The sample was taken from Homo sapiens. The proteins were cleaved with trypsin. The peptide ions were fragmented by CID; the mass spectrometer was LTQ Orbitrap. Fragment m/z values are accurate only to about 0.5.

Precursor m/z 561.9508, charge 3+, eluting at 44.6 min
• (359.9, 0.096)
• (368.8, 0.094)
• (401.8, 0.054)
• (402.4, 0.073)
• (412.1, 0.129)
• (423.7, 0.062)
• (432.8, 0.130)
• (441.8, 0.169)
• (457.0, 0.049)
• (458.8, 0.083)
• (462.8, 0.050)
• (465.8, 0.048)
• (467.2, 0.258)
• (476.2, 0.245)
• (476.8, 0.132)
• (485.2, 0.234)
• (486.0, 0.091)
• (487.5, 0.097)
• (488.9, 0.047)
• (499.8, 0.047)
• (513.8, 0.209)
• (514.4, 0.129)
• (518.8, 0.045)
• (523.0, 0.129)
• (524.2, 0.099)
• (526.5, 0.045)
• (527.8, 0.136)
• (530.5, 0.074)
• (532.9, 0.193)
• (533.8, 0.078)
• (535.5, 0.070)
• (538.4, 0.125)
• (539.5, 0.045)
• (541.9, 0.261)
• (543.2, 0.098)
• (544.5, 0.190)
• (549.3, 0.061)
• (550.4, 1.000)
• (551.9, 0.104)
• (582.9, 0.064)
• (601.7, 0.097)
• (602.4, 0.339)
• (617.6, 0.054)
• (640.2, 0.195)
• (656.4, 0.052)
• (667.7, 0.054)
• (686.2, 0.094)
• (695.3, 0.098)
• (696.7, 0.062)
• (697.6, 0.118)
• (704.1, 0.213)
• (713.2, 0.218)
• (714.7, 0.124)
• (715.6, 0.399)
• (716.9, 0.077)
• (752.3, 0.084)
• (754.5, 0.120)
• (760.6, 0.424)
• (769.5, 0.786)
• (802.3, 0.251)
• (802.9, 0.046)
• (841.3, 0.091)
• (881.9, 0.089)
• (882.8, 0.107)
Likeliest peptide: GHENTTGGQSLDNLIK
Reliability: 0.99
Modifications: none; Molecular formula: C69H114N22O27; Monoisotopic mass: 1682.8224 Da; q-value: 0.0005; Source protein: Isoform 3 of Sciellin (SCEL, O95171-3); Location: 338-353; Organism: Homo sapiens; Measured neutral mass: 1682.831 Da; Residues whose order the peaks leave open: G1-T6
Annotation:
* 487.5 = y4
* 602.4 = y5 +D
* 715.6 = y6 +L
* 802.3 = y7 +S
* 401.8 = y7²⁺
* 465.8 = y8²⁺ +Q
* 523.0 = y10²⁺ +GG
* 640.2 = b6
* 754.5 = b8 +GG
* 441.8 = b9²⁺ +Q
* 541.9 = b11²⁺ +SL
* 656.4 = b13²⁺ +DN
* 713.2 = b14²⁺ +L
* 769.5 = b15²⁺ +I
* 760.6 = b15-H2O²⁺